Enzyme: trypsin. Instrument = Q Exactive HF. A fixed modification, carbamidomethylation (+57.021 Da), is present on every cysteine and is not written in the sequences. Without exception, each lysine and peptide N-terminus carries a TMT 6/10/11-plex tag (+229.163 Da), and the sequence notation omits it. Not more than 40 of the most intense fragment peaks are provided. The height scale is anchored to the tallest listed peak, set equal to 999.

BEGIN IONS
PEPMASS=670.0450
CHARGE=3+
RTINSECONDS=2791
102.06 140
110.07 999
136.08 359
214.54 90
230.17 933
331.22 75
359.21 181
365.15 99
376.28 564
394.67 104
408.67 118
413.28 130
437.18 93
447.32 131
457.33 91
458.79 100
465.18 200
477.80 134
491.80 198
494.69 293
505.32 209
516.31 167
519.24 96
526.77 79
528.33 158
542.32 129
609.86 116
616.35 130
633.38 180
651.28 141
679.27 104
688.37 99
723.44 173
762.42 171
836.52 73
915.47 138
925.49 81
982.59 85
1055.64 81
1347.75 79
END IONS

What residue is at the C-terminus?
Lysine [K].

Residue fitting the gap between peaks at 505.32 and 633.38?
The match is glutamine (Q): gap 128.06, residue mass 128.06.

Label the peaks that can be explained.
376.28  y1
505.32  y2
633.38  y3
762.42  y4
925.49  y5
982.59  b7
491.80  b7 2+
542.32  b8 2+
688.37  b10 2+
616.35  y3-NH3
723.44  b5-NH3
836.52  b6-NH3
102.06  Imm-E
136.08  Imm-Y
230.17  intact tag

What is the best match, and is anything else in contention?
LRPGSIETYEQEK (99%)

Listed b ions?
b7, b8 and b10.

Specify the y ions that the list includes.
y1, y2, y3, y4 and y5.